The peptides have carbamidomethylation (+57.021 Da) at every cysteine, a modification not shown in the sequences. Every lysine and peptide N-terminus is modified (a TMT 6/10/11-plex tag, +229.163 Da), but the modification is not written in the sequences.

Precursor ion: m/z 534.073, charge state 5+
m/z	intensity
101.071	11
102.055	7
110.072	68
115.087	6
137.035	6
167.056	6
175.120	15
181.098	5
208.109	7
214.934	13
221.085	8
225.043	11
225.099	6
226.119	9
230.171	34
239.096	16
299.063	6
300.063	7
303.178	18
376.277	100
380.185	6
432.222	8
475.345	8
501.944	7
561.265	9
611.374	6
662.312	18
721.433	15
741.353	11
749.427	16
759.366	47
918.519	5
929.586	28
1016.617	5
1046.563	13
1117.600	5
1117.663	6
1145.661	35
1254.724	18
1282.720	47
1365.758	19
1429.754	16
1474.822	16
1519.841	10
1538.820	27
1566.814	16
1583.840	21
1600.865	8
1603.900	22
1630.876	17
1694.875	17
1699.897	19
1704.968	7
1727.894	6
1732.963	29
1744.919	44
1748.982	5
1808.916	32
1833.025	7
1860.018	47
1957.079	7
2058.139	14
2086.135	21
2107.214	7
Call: KQVDSEHM[+15.9949]HQNVPTEEQR
Match probability: 0.99
Next best: none
Elemental formula: C105[13C]8H182N32[15N]2O38S
Calculated mass: 2665.3284 Da
Intensity explained: 52%
Backbone bonds with an ion: 14 of 17
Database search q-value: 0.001
Taxon: Homo sapiens
Precursor neutral mass: 2665.329 Da
Order not fixed by the main ion series: K1-D4
Peaks accounted for:
101.071	11	immonium Q
102.055	7	immonium E
110.072	68	immonium H
115.087	6	?
137.035	6	?
167.056	6	?
175.120	15	y1
181.098	5	?
208.109	7	?
214.934	13	?
221.085	8	?
225.043	11	?
225.099	6	?
226.119	9	?
230.171	34	whole tag
239.096	16	?
299.063	6	?
300.063	7	?
303.178	18	y2
376.277	100	?
380.185	6	y6^2
432.222	8	y3
475.345	8	?
501.944	7	?
561.265	9	y4
611.374	6	?
662.312	18	y5
721.433	15	?
741.353	11	y6-H2O
749.427	16	?
759.366	47	y6
918.519	5	?
929.586	28	b4
1016.617	5	b5
1046.563	13	?
1117.600	5	?
1117.663	6	a6
1145.661	35	b6
1254.724	18	a7
1282.720	47	b7
1365.758	19	b8-CH4SO
1429.754	16	b8
1474.822	16	?
1519.841	10	?
1538.820	27	a9
1566.814	16	b9
1583.840	21	?
1600.865	8	?
1603.900	22	?
1630.876	17	b10-CH4SO
1694.875	17	b10
1699.897	19	?
1704.968	7	?
1727.894	6	?
1732.963	29	?
1744.919	44	b11-CH4SO
1748.982	5	?
1808.916	32	b11
1833.025	7	?
1860.018	47	?
1957.079	7	?
2058.139	14	?
2086.135	21	?
2107.214	7	?

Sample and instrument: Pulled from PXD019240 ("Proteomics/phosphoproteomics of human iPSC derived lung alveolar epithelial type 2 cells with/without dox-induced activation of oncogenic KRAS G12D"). The sample analysed here came from Homo sapiens. The sample: strain: iPSC line with NKX2-1 GFP and SFTPC tdTomato reporters; material: iPSC-derived alveolar epithelial type 2 cells; genotype: doxycycline-inducible KRAS G12D in AAVS1; extract: whole proteome; tmt mix: doxycycline vs vehicle. Proteolysis was carried out with trypsin. MS/MS acquired on Q Exactive HF-X. These are deconvoluted peaks, so an ion of higher charge, the precursor included, can appear at its 1+ m/z.